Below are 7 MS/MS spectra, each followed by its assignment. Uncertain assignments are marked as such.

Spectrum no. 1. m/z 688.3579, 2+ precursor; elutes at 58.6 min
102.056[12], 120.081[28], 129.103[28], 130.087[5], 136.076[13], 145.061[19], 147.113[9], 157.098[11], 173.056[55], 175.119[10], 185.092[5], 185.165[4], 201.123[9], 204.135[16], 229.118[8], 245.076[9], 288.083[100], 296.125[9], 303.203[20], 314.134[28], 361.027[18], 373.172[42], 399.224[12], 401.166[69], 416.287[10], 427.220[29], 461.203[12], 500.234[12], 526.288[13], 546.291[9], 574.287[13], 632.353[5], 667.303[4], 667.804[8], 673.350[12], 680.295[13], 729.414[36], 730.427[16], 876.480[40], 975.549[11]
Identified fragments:
  147.113 y1+
  204.135 y2+
  303.203 y3+
  416.287 y4+
  632.353 y6+
  729.414 y7+
  876.480 y8+
  975.549 y9+
  173.056 b1+
  288.083 b2+
  401.166 b3+
  500.234 b4+
  129.103 y1-H2O+
  130.087 y1-NH3+
  145.061 a1+
  373.172 a3+
  157.098 int(VG)
  185.092 int(PS)
  201.123 int(DL-CO)
  229.118 int(DL)
  296.125 int(PSE-H2O)
  314.134 int(PSE)
  399.224 int(EIVG)
  427.220 int(PSEI)
  461.203 int(FPSE)
  526.288 int(PSEIV)
  102.056 imm. E
  120.081 imm. F
Top candidate: (carb)-EDLVFPSEIVGK
Confidence: 0.99
Molecular formula: C62H98N14O21; Mass error: -1.3 ppm

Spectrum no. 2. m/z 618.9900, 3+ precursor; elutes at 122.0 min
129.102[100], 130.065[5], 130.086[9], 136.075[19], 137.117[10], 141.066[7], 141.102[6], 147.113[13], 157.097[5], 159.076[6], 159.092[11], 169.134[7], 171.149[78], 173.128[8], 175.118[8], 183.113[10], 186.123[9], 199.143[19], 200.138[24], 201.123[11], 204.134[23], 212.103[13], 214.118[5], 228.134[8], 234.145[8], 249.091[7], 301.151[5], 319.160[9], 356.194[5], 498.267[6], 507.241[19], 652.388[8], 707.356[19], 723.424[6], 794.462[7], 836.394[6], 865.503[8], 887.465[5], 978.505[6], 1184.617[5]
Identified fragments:
  147.113 y1+
  204.134 y2+
  319.160 y3+
  507.241 y5+
  707.356 y7+
  1184.617 y11+
  199.143 b2+
  129.102 y1-H2O+
  130.086 y1-NH3+
  186.123 y2-H2O+
  301.151 y3-H2O+
  171.149 a2+
Top candidate: VVGTQN(deam)AHNLISISTDGK
Confidence: 0.45
Next best: VVGTQ(deam)NAHNLISISTDGK (confidence 0.30); VVGTQNAHN(deam)LISISTDGK (confidence 0.15)

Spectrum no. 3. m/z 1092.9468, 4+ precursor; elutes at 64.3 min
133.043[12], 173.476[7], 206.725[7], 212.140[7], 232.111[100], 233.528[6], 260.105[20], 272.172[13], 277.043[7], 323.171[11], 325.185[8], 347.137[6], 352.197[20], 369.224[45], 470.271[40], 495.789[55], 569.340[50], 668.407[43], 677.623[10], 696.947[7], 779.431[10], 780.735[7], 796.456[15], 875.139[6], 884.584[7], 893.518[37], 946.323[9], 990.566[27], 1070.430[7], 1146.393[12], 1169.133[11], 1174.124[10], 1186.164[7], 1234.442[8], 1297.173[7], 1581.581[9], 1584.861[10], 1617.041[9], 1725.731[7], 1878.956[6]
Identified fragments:
  272.172 y2+
  369.224 y3+
  470.271 y4+
  569.340 y5+
  668.407 y6+
  893.518 y8+
  990.566 y9+
  495.789 y9++
  352.197 y3-NH3+
  323.171 int(PPQ)
  325.185 int(PQV)
  347.137 int(TNM)
  133.043 imm. C(cam)
Top candidate: (carb)-STNMC(cam)IPASFHC(cam)DEESDC(cam)PDRSDEFGC(cam)MPPQVVTPPR
Confidence: 0.60

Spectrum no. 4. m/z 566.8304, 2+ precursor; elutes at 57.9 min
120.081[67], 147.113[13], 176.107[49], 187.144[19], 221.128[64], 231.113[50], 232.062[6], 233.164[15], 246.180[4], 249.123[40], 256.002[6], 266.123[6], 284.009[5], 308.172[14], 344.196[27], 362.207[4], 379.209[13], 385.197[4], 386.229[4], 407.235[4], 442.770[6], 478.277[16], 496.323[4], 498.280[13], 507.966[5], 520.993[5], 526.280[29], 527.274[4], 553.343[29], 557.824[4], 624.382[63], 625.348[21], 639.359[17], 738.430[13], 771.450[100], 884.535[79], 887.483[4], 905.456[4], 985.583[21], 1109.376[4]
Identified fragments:
  147.113 y1+
  246.180 y2+
  496.323 y4+
  553.343 y5+
  624.382 y6+
  771.450 y7+
  386.229 y7++
  884.535 y8+
  442.770 y8++
  985.583 y9+
  249.123 b2+
  362.207 b3+
  887.483 b8+
  231.113 b2-H2O+
  344.196 b3-H2O+
  221.128 a2+
  557.824 precursor-H2O++
  266.123 int(AGH)
  308.172 int(GHL)
  379.209 int(AGHL)
  120.081 imm. F
Top candidate: FTLFAGHLVK
Confidence: 0.99
Molecular formula: C56H85N13O12; Mass error: +1.9 ppm

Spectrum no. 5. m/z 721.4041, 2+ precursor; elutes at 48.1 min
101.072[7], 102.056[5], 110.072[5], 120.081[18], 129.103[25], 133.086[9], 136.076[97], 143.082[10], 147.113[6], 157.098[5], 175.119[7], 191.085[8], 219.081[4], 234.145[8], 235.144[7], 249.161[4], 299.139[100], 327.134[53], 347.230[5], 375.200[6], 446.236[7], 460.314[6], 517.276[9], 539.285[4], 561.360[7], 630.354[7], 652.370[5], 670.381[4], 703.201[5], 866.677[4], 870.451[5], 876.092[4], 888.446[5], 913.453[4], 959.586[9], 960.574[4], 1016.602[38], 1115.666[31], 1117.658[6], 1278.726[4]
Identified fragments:
  147.113 y1+
  234.145 y2+
  347.230 y3+
  460.314 y4+
  561.360 y5+
  959.586 y9+
  1016.602 y10+
  1115.666 y11+
  1278.726 y12+
  327.134 b2+
  129.103 y1-H2O+
  299.139 a2+
  157.098 int(VG)
  136.076 imm. Y
Top candidate: YYVGGDLLTLLSK
Confidence: 0.99
Molecular formula: C68H108N14O20; Mass error: +5.0 ppm

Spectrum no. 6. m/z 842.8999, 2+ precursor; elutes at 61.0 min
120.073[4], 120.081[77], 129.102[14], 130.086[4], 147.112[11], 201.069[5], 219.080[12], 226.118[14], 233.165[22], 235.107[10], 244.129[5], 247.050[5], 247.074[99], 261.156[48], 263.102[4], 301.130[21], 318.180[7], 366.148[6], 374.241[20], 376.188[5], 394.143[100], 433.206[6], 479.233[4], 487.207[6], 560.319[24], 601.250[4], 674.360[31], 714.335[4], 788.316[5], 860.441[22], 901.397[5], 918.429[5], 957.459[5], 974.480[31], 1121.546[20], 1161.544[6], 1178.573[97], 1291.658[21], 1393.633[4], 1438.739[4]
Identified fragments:
  147.112 y1+
  261.156 y2+
  374.241 y3+
  560.319 y4+
  674.360 y5+
  860.441 y6+
  974.480 y7+
  1121.546 y8+
  1178.573 y9+
  1291.658 y10+
  1438.739 y11+
  247.074 b2+
  394.143 b3+
  129.102 y1-H2O+
  130.086 y1-NH3+
  244.129 y2-NH3+
  957.459 y7-NH3+
  479.233 y7-NH3++
  1161.544 y9-NH3+
  219.080 a2+
  366.148 a3+
  235.107 int(DF-CO)
  263.102 int(DF)
  301.130 int(NW)
  318.180 int(FLG)
  376.188 int(DFL)
  433.206 int(DFLG)
  487.207 int(WNW)
  601.250 int(NWNW)
  120.081 imm. F
Top candidate: MDFLGFNWNWINK
Confidence: 0.99
Molecular formula: C81H109N19O19S; Mass error: -0.9 ppm

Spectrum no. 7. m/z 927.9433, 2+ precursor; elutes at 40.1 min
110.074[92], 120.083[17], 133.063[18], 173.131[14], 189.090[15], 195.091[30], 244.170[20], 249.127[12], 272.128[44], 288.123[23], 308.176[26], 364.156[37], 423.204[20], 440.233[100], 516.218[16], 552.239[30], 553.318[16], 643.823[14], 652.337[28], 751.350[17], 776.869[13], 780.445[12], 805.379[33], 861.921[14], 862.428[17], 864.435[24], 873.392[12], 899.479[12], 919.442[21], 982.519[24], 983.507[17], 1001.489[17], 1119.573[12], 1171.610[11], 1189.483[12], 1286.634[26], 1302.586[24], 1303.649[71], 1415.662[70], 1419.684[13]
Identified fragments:
  133.063 y1+
  440.233 y4+
  553.318 y5+
  780.445 y7+
  982.519 y9+
  1119.573 y10+
  1303.649 y12+
  652.337 y12++
  189.090 b2+
  552.239 b5+
  873.392 b8+
  1189.483 b11+
  1302.586 b12+
  1415.662 b13+
  776.869 b14++
  805.379 b15++
  861.921 b16++
  423.204 y4-NH3+
  1286.634 y12-NH3+
  643.823 y12-NH3++
  272.128 b3-H2O+
  919.442 precursor-NH3++
  195.091 int(HG)
  249.127 int(TF)
  308.176 int(LHG)
  364.156 int(TFD)
  110.074 imm. H
  120.083 imm. F
  862.428 b16++ M+1
Top candidate: TSTFDPSHSDNLLHGLN
Confidence: 0.99
Molecular formula: C79H119N23O29; Mass error: +9.5 ppm

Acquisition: Organism(s): Homo sapiens. The spectra were recorded with HCD fragmentation.